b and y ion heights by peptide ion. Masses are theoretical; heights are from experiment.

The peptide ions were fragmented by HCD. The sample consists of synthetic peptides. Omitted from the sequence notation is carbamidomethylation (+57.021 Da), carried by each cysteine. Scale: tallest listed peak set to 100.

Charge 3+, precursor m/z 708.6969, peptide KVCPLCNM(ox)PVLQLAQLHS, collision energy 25
106.050 25 y1
243.109 24 y2
243.131 12 b4^2
356.193 15 y3
388.201 61 b3
436.710 18 b7^2
455.261 17 y8^2
484.251 22 y4
510.227 84 b8^2
553.322 42 y10^2
555.289 62 y5
608.288 35 b10^2
668.373 50 y6
683.861 15 y12^2
758.369 20 b6
796.431 52 y7
820.920 14 b14^2
868.945 26 y15^2
872.412 18 b7
909.515 100 y8
1019.447 34 b8
1105.636 47 y10

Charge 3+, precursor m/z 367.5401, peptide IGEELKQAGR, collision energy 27
152.092 1 y3^2
171.113 3 b2
175.119 2 y1
216.122 1 y4^2
232.140 4 y2
280.169 4 y5^2
300.155 1 b3
303.178 10 y3
336.711 7 y6^2
401.233 6 y7^2
429.198 3 b4
431.236 25 y4
465.754 6 y8^2
494.265 100 y9^2
559.331 21 y5
672.415 9 y6
801.458 5 y7

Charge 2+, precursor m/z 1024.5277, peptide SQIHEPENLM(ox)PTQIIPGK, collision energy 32
147.113 7 y1
204.134 11 y2
216.098 10 b2
301.187 100 y3
414.271 9 y4
466.241 16 b4
524.757 6 b9^2
595.283 33 b5
598.274 10 b10^2
761.354 7 b13^2
935.422 6 b8
1048.506 15 b9
1195.541 31 b10
1453.772 9 y13

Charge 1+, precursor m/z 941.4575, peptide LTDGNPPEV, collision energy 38
118.086 1 y1
215.139 3 b2
247.129 4 y2
344.182 57 y3
387.187 1 b4
441.234 100 y4
501.230 2 b5
598.283 1 b6

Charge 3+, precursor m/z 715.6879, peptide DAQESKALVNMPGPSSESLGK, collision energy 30
147.113 10 y1
187.071 7 b2
204.134 7 y2
315.130 4 b3
402.709 19 y8^2
404.250 5 y4
431.219 3 y9^2
444.173 4 b4
479.746 76 y10^2
528.770 5 b10^2
531.205 4 b5
545.266 10 y11^2
594.290 12 b11^2
620.325 7 y6
707.357 7 y7
730.337 10 b7
804.410 21 y8
807.930 3 y16^2
843.421 19 b8
851.446 4 y17^2
861.431 30 y9
942.489 17 b9
958.484 100 y10
1056.532 17 b10
1089.525 6 y11
1187.573 5 b11
1203.567 3 y12

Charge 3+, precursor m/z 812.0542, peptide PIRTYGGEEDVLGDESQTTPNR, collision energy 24
175.119 3 y1
211.144 2 b2
244.135 1 y4^2
289.162 2 y2
358.688 1 y6^2
367.245 3 b3
386.215 57 y3
402.204 1 y7^2
437.725 3 b8^2
466.725 1 y8^2
468.293 2 b4
487.262 24 y4
502.246 5 b9^2
524.239 1 y9^2
552.749 5 y10^2
559.759 100 b10^2
588.310 25 y5
609.291 62 y11^2
609.293 62 b11^2
631.356 3 b5
658.826 1 y12^2
665.836 13 b12^2
688.378 2 b6
694.346 4 b13^2
716.369 11 y6
745.399 2 b7
751.860 11 b14^2
780.860 1 y14^2
803.401 25 y7
816.381 8 b15^2
845.382 1 y15^2
859.897 5 b16^2
874.442 6 b8
923.926 4 b17^2
932.443 11 y8
974.450 5 b18^2
1003.484 4 b9
1024.974 3 b19^2
1047.470 12 y9
1104.492 60 y10
1112.509 1 y20^2
1118.511 22 b10
1217.576 43 y11
1217.580 43 b11
1316.644 2 y12
1330.664 7 b12
1387.685 2 b13
1431.671 1 y13
1502.712 2 b14
1631.755 1 b15
1718.787 1 b16

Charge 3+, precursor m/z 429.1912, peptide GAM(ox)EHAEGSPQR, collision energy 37
129.066 26 b2
175.119 50 y1
200.619 30 y3^2
271.605 2 b5^2
276.101 3 b3
303.178 26 y2
400.230 93 y3
441.215 49 y8^2
487.262 18 y4
505.736 3 y9^2
542.203 5 b5
544.284 85 y5
556.227 1 b11^2
579.254 7 y10^2
613.240 2 b6
673.326 66 y6
742.282 2 b7
744.363 100 y7
799.304 1 b8
881.422 18 y8
1010.465 3 y9

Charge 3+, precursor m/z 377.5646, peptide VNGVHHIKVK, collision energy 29
147.113 100 y1
246.181 59 y2
374.276 20 y3
381.243 24 y6^2
459.288 25 y8^2
487.360 23 y4
516.309 68 y9^2
624.419 28 y5
761.478 18 y6

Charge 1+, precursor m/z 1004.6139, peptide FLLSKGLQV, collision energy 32
246.145 6 y2
261.160 100 b2
359.229 2 y3
374.244 36 b3
416.250 6 y4
461.276 33 b4
544.345 69 y5
589.371 25 b5
631.377 55 y6
646.392 69 b6
744.461 23 y7
759.476 64 b7
887.535 43 b8

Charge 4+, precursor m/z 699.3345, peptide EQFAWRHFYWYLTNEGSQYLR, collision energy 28
175.119 18 y1
258.108 6 b2
288.203 18 y2
290.166 6 y4^2
333.682 6 y5^2
362.193 3 y6^2
405.177 2 b3
426.714 2 y7^2
451.266 49 y3
476.214 1 b4
478.230 2 b7^2
483.736 5 y8^2
534.259 3 y9^2
551.765 5 b8^2
579.325 39 y4
610.291 3 b13^3
633.296 16 b9^2
666.357 40 y5
691.320 18 b15^3
710.327 1 b16^3
723.378 100 y6
726.336 41 b10^2
739.338 2 b17^3
807.867 87 b11^2
852.421 23 y7
864.410 48 b12^2
914.933 21 b13^2
955.453 3 b7
966.464 21 y8
971.955 14 b14^2
1036.476 5 b15^2
1064.987 3 b16^2
1067.512 7 y9
1102.522 3 b8
1172.532 1 b18^2
1265.585 4 b9
1451.664 2 b10

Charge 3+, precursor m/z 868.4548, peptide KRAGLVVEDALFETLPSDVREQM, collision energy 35
150.058 3 y1
278.117 2 y2
285.203 1 b2
362.745 2 b7^2
413.262 2 b4
427.266 1 b8^2
481.224 19 y8^2
484.780 11 b9^2
520.298 13 b10^2
526.346 3 b5
537.766 2 y9^2
563.261 5 y4
576.840 13 b11^2
625.414 7 b6
650.375 9 b12^2
662.329 47 y5
714.896 7 b13^2
724.483 6 b7
765.420 6 b14^2
777.356 5 y6
821.962 3 b15^2
853.525 4 b8
864.388 9 y7
961.441 100 y8
968.552 10 b9
1039.589 9 b10
1074.525 9 y9
1152.674 10 b11
1175.573 11 y10
1299.742 1 b12
1304.615 6 y11
1451.683 3 y12

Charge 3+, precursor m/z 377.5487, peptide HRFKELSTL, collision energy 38
132.102 100 y1
147.587 3 b2^2
221.121 2 b3^2
233.150 8 y2
285.169 19 b4^2
294.167 37 b2
320.182 2 y3
345.705 1 y6^2
349.690 16 b5^2
406.232 3 b6^2
441.236 16 b3
449.748 2 b7^2
497.290 6 y8^2
500.272 1 b8^2
562.308 1 y5
569.331 17 b4
698.373 16 b5
811.457 2 b6

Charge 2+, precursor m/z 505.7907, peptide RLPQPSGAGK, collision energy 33
147.113 33 y1
204.134 71 y2
270.192 22 b2
275.171 21 y3
296.682 2 b5^2
332.193 26 y4
340.198 3 b6^2
367.245 2 b3
368.709 5 b7^2
371.198 4 y8^2
404.227 4 b8^2
419.225 11 y5
432.738 2 b9^2
495.304 100 b4
516.278 71 y6
592.357 3 b5
644.336 3 y7
679.389 21 b6
736.410 48 b7
741.389 21 y8
807.447 51 b8
854.473 6 y9
864.469 51 b9

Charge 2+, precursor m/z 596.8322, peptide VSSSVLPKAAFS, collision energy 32
106.050 6 y1
187.108 24 b2
253.118 15 y2
274.140 9 b3
310.674 1 y6^2
361.172 11 b4
367.216 2 y7^2
395.193 1 y4
460.240 5 b5
523.287 7 y5
573.324 2 b6
620.340 100 y6
733.424 41 y7
832.493 7 y8
869.509 3 b9
919.525 7 y9
940.546 8 b10
1006.557 12 y10
1087.615 1 b11
1093.589 6 y11